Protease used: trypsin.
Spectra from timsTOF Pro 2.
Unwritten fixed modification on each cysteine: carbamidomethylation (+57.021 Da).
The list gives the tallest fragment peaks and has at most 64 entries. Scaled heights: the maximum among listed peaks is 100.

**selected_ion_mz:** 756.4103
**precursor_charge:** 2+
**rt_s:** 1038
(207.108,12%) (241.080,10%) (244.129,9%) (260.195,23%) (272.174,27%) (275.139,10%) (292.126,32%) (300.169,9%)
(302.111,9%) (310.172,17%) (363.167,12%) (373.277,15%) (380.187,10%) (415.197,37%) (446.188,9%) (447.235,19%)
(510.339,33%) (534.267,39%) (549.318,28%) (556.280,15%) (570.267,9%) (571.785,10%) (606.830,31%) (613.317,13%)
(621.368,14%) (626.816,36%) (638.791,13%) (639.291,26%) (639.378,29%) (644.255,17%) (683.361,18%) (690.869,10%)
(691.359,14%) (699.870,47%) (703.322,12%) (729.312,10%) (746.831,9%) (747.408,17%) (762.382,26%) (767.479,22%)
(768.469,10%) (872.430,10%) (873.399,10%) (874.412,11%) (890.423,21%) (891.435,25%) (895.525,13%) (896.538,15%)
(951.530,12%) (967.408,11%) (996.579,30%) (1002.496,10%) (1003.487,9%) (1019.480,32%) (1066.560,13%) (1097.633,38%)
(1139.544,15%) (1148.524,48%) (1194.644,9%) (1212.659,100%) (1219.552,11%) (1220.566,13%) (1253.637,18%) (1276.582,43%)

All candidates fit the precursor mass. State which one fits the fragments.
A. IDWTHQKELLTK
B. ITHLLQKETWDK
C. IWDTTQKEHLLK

Choice C, IWDTTQKEHLLK. Number of matched b and y ions: 6 for A, 2 for B and 19 for C.

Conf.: confident, 99%
Fragment matches: 260.195 = y2+, 272.174 = a2+, 300.169 = b2+, 302.111 = int WD, 373.277 = y3+, 415.197 = b3+, 446.188 = int DTTQ, 510.339 = y4+, 549.318 = y9++, 570.267 = b9++, 606.830 = y10++, 621.368 = y5-H2O+, 626.816 = b10++, 639.378 = y5+, 683.361 = b11++, 690.869 = y11-H2O++, 691.359 = y11-NH3++, 699.870 = y11++, 747.408 = precursor-H2O++, 767.479 = y6+, 895.525 = y7+, 996.579 = y8+, 1002.496 = b8+, 1097.633 = y9+, 1139.544 = b9+, 1194.644 = y10-H2O+, 1212.659 = y10+
Probably co-isolated: SFGAEEQEVSHYK (2+, m/z 755.84): 292.126 = b3+, 363.167 = b4+, 447.235 = y3+, 534.267 = y4+, 1019.480 = y8+, 1148.524 = y9+, 1219.552 = y10+, 1276.582 = y11+